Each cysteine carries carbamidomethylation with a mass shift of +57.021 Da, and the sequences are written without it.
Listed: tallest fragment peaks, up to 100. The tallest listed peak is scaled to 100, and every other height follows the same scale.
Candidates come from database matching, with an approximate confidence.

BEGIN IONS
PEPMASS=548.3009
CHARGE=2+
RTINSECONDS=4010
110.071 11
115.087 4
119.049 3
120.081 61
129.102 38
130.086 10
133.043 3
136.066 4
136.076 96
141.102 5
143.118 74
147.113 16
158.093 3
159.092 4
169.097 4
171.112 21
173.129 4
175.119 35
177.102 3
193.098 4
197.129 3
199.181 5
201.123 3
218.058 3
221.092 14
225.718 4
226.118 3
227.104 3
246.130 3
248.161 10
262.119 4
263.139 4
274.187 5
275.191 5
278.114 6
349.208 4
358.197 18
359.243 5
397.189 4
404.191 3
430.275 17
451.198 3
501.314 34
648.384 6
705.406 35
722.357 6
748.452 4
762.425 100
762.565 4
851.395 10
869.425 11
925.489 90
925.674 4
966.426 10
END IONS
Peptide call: AVYGGFAAALR
ID confidence: near certain, 99%
Other possibilities: none in contention
Modified residues: none
Chemical formula: C51H78N14O13
Calculated mass: 1094.5873 Da
Mass error: -0.0 ppm
Explained intensity: 72%
Bonds covered: 8 of 10
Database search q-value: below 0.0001
Source protein: Methyltransferase PMT27 (A0A3Q7F9C1)
Protein positions: 678-688
Organism: Solanum lycopersicum
Peak identities: [(175.119, "y(1)"), (359.243, "y(3)"), (430.275, "y(4)"), (501.314, "y(5)"), (648.384, "y(6)"), (705.406, "y(7)"), (762.425, "y(8)"), (925.489, "y(9)"), (171.112, "b(2)"), (158.093, "y(1)-NH3"), (143.118, "a(2)"), (193.098, "internal-YG-CO"), (221.092, "internal-YG"), (262.119, "internal-GGF"), (263.139, "internal-VY"), (278.114, "internal-YGG"), (120.081, "F immonium"), (136.076, "Y immonium")]

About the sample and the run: Source species: Solanum lycopersicum. Recorded for this sample: strain: Micro-Tom; material: stamens from 10 mm floral buds. Enzymatic digestion was performed using trypsin. Analysis was carried out on Q Exactive.